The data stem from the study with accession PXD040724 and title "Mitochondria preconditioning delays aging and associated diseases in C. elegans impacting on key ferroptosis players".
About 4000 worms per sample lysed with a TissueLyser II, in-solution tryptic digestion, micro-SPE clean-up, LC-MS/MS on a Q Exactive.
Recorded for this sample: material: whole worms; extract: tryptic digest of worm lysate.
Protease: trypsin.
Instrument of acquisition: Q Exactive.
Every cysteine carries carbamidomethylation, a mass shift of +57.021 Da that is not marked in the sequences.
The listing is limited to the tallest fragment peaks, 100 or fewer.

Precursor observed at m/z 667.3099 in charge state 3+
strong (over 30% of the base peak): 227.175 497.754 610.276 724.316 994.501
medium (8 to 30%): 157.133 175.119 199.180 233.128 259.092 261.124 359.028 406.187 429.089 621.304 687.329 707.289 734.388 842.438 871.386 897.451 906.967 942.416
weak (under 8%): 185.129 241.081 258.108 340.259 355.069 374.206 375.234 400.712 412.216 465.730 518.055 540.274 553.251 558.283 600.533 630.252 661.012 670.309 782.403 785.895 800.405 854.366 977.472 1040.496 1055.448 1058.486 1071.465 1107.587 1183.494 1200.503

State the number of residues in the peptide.
A total of 17 residues.

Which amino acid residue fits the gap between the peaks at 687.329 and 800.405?
Delta = 113.076; match: leucine or isoleucine (L/I) (residue mass 113.084).

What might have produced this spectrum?
1) QTTVQEIEEAFNGFCAR (99%)

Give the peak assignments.
175.119 y1
406.187 y3
412.216 b4-H2O
540.274 b5-H2O
553.251 y4
558.283 b5
610.276 y5
670.309 b6-NH3
687.329 b6
707.289 y6-NH3
724.316 y6
782.403 b7-H2O
800.405 b7
854.366 y7-NH3
871.386 y7
942.416 y8
1040.496 b9-H2O
1058.486 b9
1071.465 y9
1183.494 y10-NH3
1200.503 y10

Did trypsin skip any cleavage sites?
Missed cleavages: none.